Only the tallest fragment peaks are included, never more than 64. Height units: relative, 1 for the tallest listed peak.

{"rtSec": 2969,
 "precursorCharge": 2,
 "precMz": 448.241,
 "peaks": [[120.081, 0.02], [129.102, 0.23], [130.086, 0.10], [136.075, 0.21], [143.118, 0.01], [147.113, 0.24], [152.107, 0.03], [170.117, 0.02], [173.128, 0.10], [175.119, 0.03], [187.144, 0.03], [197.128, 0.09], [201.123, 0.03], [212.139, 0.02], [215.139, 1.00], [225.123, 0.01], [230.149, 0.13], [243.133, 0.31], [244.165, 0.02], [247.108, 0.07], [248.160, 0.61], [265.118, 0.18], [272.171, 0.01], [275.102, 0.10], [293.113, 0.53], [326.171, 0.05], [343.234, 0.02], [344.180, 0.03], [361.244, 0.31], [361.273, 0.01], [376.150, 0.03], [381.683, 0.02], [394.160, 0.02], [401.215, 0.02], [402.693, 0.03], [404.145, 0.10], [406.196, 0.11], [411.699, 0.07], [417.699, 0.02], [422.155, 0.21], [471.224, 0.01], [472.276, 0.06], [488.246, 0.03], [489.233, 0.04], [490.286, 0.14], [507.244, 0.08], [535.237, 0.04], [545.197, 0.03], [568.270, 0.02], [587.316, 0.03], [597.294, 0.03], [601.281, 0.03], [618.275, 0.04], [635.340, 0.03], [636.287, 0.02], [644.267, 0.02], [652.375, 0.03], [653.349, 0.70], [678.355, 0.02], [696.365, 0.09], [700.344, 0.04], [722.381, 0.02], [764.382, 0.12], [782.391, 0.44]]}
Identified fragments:
- 147.113: y1+
- 248.160: y2+
- 361.244: y3+
- 490.286: y4+
- 653.349: y5+
- 782.391: y6+
- 243.133: b2+
- 406.196: b3+
- 535.237: b4+
- 129.102: y1-H2O+
- 130.086: y1-NH3+
- 230.149: y2-H2O+
- 343.234: y3-H2O+
- 472.276: y4-H2O+
- 635.340: y5-H2O+
- 764.382: y6-H2O+
- 225.123: b2-H2O+
- 215.139: a2+
- 507.244: a4+
- 265.118: internal EY-CO
- 275.102: internal EY-H2O
- 293.113: internal EY
- 326.171: internal EIT-H2O
- 344.180: internal EIT
- 404.145: internal EYE-H2O
- 422.155: internal EYE
- 136.075: imm Y
Best candidate: LEYEITK
ID confidence: almost certain, 99%
Could also be: n/a
Modified residues: none | Molecular formula: C41H66N8O14 | Share of listed intensity explained: 84% | Cleavages seen: 6 of 6 | Source protein: Ig-like domain-containing protein (MARPO_0023s0068, A0A2R6XCJ3) | Residues: 1124-1130 | Taxon: Marchantia polymorpha | Order not fixed by the main ion series: none

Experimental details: Origin (species): Marchantia polymorpha. Proteolysis was carried out with trypsin. Run on Orbitrap Exploris 480, fragmented with HCD.